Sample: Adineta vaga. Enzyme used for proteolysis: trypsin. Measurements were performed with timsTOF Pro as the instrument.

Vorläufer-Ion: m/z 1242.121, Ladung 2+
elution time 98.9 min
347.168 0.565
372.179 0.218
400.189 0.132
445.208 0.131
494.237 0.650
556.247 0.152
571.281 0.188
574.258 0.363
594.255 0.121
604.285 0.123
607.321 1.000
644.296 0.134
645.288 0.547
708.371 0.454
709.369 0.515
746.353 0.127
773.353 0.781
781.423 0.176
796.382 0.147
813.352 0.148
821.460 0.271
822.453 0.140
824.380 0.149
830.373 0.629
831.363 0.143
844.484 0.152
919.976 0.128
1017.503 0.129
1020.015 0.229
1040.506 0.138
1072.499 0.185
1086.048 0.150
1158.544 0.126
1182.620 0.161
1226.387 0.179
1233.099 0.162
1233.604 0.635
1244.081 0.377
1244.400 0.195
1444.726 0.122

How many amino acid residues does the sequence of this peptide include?
A total of 22 residues.

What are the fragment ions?
y3 = 347.168, LEE internal = 372.179, b4 = 445.208, y4 = 494.237, b5-H2O = 556.247, b5 = 574.258, y5 = 607.321, b6 = 645.288, y6 = 708.371, b7 = 773.353, b8-NH3 = 813.352, y7 = 821.460, b8 = 830.373, y16++ = 919.976, y18++ = 1020.015, b10 = 1040.506, y10 = 1182.620, precursor-H2O++ = 1233.099, precursor-NH3++ = 1233.604

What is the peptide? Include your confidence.
AMLEEAQGPINFTM(+15.99)LLTLFGDR
Confidence in the match: 0.99

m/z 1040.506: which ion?
m/z 1040.506, ion b10, the first 10 residues (AMLEEAQGPI), charge 1+.

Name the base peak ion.
You are looking at y5 at m/z 607.321, which corresponds to the last 5 residues (LFGDR), charge 1+.